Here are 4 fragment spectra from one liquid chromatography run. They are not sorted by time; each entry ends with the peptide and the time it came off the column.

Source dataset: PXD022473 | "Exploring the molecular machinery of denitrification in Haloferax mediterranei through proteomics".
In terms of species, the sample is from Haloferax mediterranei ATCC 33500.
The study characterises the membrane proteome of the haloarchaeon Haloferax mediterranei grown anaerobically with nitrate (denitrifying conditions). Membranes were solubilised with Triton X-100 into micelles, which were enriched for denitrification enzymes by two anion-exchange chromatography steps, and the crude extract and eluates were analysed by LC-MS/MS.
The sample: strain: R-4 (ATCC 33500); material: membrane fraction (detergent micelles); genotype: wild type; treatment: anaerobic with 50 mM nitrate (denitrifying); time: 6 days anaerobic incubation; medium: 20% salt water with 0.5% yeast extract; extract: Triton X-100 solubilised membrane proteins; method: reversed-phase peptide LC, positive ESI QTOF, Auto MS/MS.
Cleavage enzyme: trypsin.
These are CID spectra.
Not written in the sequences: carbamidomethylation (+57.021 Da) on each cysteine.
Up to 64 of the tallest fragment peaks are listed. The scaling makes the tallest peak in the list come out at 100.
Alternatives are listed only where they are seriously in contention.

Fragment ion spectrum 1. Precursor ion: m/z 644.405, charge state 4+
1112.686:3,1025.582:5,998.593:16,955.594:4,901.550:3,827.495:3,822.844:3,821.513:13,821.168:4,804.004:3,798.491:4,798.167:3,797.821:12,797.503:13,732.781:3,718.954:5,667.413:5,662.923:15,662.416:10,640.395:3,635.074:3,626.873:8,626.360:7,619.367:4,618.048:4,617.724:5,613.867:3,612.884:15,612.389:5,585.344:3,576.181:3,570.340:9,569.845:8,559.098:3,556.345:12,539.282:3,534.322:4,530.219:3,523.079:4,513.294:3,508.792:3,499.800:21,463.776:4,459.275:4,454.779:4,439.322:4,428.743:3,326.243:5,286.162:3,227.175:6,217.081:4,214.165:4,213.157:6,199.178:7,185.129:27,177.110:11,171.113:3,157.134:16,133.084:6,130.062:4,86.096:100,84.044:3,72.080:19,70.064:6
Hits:
  IAVNRIGPFGLLVIIPDAVRLLSK | secure, 99%
Assigned peaks: imm. L/I = 86.096; b_2 = 185.129; y_9 2+ = 499.800; imm. V = 72.080; y_9 = 998.593; a_2 = 157.134; y_11 2+ = 612.884; y_12 2+ isotope = 662.923; y_22 3+ = 797.503; b_8 = 821.513; y_10 2+ = 556.345; y_12 2+ = 662.416; b_11 2+ = 569.845; internal-LL-CO = 199.178; imm. P = 70.064; internal-LL = 227.175; internal-LV = 213.157; b_10 = 1025.582; y_13 2+ = 718.954; y_17 3+ = 617.724; b_6 = 667.413; internal-LLV = 326.243; y_23 3+ = 821.168; b_10 2+ = 513.294; internal-AV = 171.113; y_15 2+ = 804.004; y_8 = 901.550
RT (min): 139.1

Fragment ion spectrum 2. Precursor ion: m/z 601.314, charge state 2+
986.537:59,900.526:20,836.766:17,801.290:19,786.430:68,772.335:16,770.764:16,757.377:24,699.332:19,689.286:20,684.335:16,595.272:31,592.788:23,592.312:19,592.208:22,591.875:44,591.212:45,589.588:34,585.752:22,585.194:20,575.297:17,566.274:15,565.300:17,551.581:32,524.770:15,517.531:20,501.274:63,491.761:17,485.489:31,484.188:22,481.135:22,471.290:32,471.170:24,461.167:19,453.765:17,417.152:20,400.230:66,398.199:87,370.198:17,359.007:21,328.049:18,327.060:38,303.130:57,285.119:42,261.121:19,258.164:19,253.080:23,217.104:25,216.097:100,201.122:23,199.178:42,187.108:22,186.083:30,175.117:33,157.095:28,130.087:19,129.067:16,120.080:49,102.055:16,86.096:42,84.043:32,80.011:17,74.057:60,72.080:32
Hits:
  TNSLWVTPQR | probable, 90%
Assigned peaks: b_2 = 216.097; b_4-H2O = 398.199; y_6 = 786.430; y_3 = 400.230; y_4 = 501.274; y_8 = 986.537; b_3 = 303.130; b_3-H2O = 285.119; imm. L/I = 86.096; y_1 = 175.117; imm. V = 72.080; imm. Q-NH3 = 84.043; p-H2O 2+ = 592.312; b_6-NH3 = 684.335
RT (min): 50.5

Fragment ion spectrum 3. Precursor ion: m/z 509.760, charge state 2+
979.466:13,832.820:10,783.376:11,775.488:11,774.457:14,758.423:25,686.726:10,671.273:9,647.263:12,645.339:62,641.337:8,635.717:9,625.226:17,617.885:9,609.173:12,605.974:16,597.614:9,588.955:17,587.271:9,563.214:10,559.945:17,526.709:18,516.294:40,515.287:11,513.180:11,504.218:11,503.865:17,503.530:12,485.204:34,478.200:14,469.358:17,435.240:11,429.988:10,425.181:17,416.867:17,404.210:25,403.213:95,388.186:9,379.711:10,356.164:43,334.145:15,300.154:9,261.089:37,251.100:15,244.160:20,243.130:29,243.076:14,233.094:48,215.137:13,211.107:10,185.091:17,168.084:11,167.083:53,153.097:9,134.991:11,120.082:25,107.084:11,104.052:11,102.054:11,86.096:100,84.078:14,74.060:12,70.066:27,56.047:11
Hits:
  EMIELPMR | secure, 99%
Assigned peaks: imm. L/I = 86.096; y_3 = 403.213; y_5 = 645.339; a_2 = 233.094; b_3-H2O = 356.164; y_4 = 516.294; b_2 = 261.089; b_4-H2O = 485.204; imm. P = 70.066; y_6 = 758.423; b_2-H2O = 243.076; imm. M = 104.052; a_1 = 102.054; y_6 2+ = 379.711
RT (min): 64.4

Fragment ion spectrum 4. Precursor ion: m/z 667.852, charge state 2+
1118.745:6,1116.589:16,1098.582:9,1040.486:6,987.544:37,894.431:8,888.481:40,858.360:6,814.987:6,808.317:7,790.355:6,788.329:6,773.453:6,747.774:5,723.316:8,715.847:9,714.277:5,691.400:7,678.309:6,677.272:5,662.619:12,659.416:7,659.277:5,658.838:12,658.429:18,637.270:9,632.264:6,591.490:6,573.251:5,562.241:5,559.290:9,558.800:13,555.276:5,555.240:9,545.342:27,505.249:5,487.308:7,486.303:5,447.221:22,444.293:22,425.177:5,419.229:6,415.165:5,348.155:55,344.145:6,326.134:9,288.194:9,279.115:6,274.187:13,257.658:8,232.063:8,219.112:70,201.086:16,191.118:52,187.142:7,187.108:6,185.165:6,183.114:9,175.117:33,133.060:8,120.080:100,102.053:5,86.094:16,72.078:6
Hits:
  FAEVDDITGIVR | secure, 99%
Assigned peaks: imm. F = 120.080; b_2 = 219.112; b_3 = 348.155; a_2 = 191.118; y_8 = 888.481; y_9 = 987.544; y_1 = 175.117; y_5 = 545.342; y_4 = 444.293; b_4 = 447.221; y_6 = 658.429; imm. L/I = 86.094; internal-AE = 201.086; y_10 = 1116.589; y_10 2+ = 558.800; y_2 = 274.187; p-H2O 2+ = 658.838; internal-EVD-H2O = 326.134; y_10-H2O = 1098.582; b_7 = 790.355; internal-EVD = 344.145; a_4 = 419.229; y_7 = 773.453; imm. V = 72.078; b_6 = 677.272; b_6-H2O = 659.277; imm. E = 102.053; b_5 = 562.241
RT (min): 71.9